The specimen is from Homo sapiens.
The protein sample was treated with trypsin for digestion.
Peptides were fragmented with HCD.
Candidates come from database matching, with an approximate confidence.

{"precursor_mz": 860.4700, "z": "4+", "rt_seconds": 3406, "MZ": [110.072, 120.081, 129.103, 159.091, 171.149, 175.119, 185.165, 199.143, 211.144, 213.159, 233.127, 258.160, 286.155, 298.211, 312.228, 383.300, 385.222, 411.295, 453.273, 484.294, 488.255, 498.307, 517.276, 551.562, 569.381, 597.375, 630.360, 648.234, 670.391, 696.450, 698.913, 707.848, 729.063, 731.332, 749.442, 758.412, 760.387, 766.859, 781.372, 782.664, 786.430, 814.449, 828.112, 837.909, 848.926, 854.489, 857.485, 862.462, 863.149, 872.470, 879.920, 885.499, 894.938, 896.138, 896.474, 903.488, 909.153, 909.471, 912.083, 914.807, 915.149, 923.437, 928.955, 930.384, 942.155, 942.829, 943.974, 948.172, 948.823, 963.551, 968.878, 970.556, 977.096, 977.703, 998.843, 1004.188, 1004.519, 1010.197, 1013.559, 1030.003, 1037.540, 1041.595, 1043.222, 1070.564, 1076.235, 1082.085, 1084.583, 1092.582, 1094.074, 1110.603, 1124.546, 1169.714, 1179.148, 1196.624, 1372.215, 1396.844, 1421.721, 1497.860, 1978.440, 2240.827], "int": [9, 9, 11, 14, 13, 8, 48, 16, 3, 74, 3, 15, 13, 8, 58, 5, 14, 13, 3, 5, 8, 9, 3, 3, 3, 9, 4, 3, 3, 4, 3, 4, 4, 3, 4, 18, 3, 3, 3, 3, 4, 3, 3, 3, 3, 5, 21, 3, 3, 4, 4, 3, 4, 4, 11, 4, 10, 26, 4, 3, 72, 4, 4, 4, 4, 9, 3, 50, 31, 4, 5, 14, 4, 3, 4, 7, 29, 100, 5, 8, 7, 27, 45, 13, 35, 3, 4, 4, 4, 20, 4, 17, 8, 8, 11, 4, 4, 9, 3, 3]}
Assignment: IVVVWVGTNNHGHTAEQVTGGIKAIVQLVNER
How sure: very strong, 99%
PTMs: none
Formula: C152H248N46O45
Theoretical neutral mass: 3437.8532 Da
Error: -0.7 ppm
Explained intensity: 71%
Backbone bonds with an ion: 21 of 31
From protein: Platelet-activating factor acetylhydrolase IB subunit alpha1 (PAFAH1B3, Q15102)
Fragment ions: Imm-H (110.072), Imm-W (159.091), internal VV-28 (171.149), y1 (175.119), a2 (185.165), internal VV (199.143), b2 (213.159), y2-18 (286.155), internal VVV (298.211), b3 (312.228), a4 (383.300), internal VVW (385.222), b4 (411.295), internal VVVW (484.294), y4 (517.276), a5 (569.381), b5 (597.375), y5 (630.360), b6 (696.450), y13^2 (698.913), y14^2 (749.442), y6 (758.412), y29^4 (782.664), y22^3 (786.430), b16-18^2 (848.926), y16-17^2 (854.489), y7 (857.485), y24^3 (862.462), y25^3 (896.138), y25^3 M+1 (896.474), y26^3 (915.149), y27^3 (948.172), y8 (970.556), y28^3 (1010.197), y19^2 (1013.559), y9 (1041.595), y29^3 (1043.222), y30^3 (1076.235), y20^2 (1082.085), y21^2 (1110.603), y10 (1169.714), y22^2 (1179.148), y26^2 (1372.215), y13 (1396.844), y14 (1497.860)